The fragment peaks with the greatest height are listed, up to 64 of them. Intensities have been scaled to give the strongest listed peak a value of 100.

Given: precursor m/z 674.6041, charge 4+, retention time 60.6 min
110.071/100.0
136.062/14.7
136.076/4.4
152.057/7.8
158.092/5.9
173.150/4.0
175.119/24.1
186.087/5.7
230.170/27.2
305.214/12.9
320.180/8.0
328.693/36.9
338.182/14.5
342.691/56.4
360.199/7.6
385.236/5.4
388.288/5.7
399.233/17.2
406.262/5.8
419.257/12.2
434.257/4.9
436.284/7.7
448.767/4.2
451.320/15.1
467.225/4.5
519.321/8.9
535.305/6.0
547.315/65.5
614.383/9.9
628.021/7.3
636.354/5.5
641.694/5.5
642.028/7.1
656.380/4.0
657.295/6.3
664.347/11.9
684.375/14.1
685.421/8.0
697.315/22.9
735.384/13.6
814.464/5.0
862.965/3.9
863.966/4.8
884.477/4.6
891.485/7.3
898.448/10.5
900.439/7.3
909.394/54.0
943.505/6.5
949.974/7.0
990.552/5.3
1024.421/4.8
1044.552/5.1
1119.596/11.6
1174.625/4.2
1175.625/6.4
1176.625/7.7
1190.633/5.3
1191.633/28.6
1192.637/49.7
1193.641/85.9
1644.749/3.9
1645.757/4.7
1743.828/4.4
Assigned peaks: 175.119 -> y1 +R, 338.182 -> y2 +Y, 467.225 -> y3 +E, 697.315 -> y5 +TE, 909.394 -> y7 +PD, 1024.421 -> y8 +D, 900.439 -> y12^2+, 949.974 -> y13^2+ +V, 419.257 -> b1 +[+304.2071]-N, 547.315 -> b2 +Q, 684.375 -> b3 +H, 342.691 -> b3^2+, 399.233 -> b4^2+ +L, 448.767 -> b5^2+ +V, 158.092 -> y1-17, 519.321 -> a2, 656.380 -> a3, 110.071 -> imm H, 136.076 -> imm Y, 305.214 -> tag ion
Suggested sequence: [+304.2071]-NQHLVSQQK[+304.2071]DPDTEEYR
Conf.: 99%
Error: +0.5 ppm | Protein: Nucleoprotein TPR (TPR, P12270) | Location: 1339-1355 | Species: Homo sapiens | Measured neutral mass: 2694.387 Da | Order not shown by the fragments: S6-K9, P11-D12, T13-E14

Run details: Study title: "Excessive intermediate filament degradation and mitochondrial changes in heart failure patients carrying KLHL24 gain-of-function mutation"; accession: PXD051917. This one is from Homo sapiens. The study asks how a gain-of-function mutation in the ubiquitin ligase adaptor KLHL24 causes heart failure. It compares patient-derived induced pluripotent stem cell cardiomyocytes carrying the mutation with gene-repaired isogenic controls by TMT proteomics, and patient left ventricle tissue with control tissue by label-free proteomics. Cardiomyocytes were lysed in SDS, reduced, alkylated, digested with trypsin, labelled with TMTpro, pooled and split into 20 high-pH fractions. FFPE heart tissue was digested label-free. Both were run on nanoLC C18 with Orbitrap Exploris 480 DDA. The protein sample was treated with trypsin for digestion. The spectra come from Orbitrap Exploris 480, and fragmentation was by HCD.